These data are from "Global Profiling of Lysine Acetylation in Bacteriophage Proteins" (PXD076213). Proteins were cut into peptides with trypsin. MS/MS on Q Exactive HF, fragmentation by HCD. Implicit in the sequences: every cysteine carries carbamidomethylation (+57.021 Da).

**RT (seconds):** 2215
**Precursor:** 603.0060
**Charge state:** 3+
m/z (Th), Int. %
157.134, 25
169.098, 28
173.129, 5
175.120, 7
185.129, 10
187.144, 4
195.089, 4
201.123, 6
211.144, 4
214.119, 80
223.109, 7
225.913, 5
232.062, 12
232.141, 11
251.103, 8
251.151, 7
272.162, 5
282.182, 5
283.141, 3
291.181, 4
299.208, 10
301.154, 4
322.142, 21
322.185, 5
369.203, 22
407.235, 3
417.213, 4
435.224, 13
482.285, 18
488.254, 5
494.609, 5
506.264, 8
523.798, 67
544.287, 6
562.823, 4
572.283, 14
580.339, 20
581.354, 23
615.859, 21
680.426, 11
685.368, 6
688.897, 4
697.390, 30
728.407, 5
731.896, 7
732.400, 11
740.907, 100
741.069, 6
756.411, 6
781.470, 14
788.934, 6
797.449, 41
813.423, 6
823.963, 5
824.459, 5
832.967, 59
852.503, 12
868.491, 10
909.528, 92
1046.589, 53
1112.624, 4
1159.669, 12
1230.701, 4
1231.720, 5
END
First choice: AAALSYALHGATVVLHGR
Confidence: confident
Modified residues: none; Molecular formula: C81H131N25O22; Precursor mass error: +3.4 ppm; Share of listed intensity explained: 83%; Bond coverage: 17 of 17; Residues the ladder does not order: none
Ion assignments: 157.134: internal AL-CO | 173.129: internal LS-CO | 175.120: y1 | 185.129: internal AL | 195.089: internal HG | 201.123: internal LS | 214.119: b3 | 223.109: internal SY-CO | 232.141: y2 | 251.103: internal SY | 251.151: internal LH | 272.162: internal ALS | 291.181: y5 2+ | 322.142: internal SYA | 369.203: y3 | 435.224: internal ALSY | 482.285: y4 | 523.798: y10 2+ | 580.339: y11 2+ | 581.354: y5 | 615.859: y12 2+ | 680.426: y6 | 697.390: y13 2+ | 731.896: y14-H2O 2+ | 732.400: y14-NH3 2+ | 740.907: y14 2+ | 781.470: y7 | 788.934: y15-NH3 2+ | 797.449: y15 2+ | 823.963: y16-H2O 2+ | 824.459: y16-NH3 2+ | 832.967: y16 2+ | 852.503: y8 | 868.491: y17 2+ | 909.528: y9 | 1046.589: y10 | 1159.669: y11 | 1230.701: y12